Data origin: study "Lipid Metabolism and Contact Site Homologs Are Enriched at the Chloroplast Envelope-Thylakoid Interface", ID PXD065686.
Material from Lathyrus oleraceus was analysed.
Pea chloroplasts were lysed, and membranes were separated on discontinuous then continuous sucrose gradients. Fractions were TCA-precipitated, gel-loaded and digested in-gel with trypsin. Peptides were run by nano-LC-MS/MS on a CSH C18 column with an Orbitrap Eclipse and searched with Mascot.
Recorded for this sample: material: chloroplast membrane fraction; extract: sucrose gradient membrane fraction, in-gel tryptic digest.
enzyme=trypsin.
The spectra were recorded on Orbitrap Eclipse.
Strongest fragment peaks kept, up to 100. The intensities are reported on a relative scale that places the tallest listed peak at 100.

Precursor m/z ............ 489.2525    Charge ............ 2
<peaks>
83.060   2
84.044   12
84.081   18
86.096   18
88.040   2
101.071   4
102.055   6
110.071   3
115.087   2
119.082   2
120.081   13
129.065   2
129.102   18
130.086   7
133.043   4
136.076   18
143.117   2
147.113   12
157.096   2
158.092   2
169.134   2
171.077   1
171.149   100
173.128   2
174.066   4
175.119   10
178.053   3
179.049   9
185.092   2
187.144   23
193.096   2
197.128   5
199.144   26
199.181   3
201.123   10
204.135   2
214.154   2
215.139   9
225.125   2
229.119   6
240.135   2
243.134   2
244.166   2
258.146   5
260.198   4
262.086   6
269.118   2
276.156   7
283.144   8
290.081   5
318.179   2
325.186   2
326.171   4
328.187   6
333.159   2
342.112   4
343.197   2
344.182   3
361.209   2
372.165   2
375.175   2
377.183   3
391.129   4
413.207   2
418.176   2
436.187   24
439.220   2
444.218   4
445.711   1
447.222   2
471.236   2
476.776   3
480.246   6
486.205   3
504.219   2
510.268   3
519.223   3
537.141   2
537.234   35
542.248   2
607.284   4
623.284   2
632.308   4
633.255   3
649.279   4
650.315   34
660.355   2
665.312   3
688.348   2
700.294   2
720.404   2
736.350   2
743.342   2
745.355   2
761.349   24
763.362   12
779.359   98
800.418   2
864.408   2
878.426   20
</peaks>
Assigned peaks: 171.149 is a2, 779.359 is y6, 537.234 is y4, 650.315 is y5, 199.144 is b2, 436.187 is y3, 761.349 is y6-H2O, 187.144 is LT-CO internal, 878.426 is y7, 84.081 is Imm-K-NH3, 129.102 is y1-H2O, 86.096 is Imm-L/I, 147.113 is y1, 84.044 is Imm-E-H2O, 201.123 is VE-CO internal, 215.139 is LT internal, 130.086 is y1-NH3, 276.156 is y2, 480.246 is p-H2O²⁺, 229.119 is VE internal, 328.187 is b3, 262.086 is TC(+57.02) internal, 102.055 is Imm-E, 258.146 is y2-H2O, 197.128 is LT-H2O internal, 290.081 is C(+57.02)E internal, 326.171 is ELT-H2O internal, 391.129 is TC(+57.02)E internal, 632.308 is y5-H2O, 133.043 is Imm-C(cam), 344.182 is ELT internal, 519.223 is y4-H2O, 243.134 is EL internal, 418.176 is y3-H2O, 269.118 is y4²⁺, 225.125 is EL-H2O internal
Rank 1: VVELTC(+57.02)EK [0.99]
PTMs: carbamidomethylation on C6
Bond coverage: 7 of 7
Stretches of unproven order: none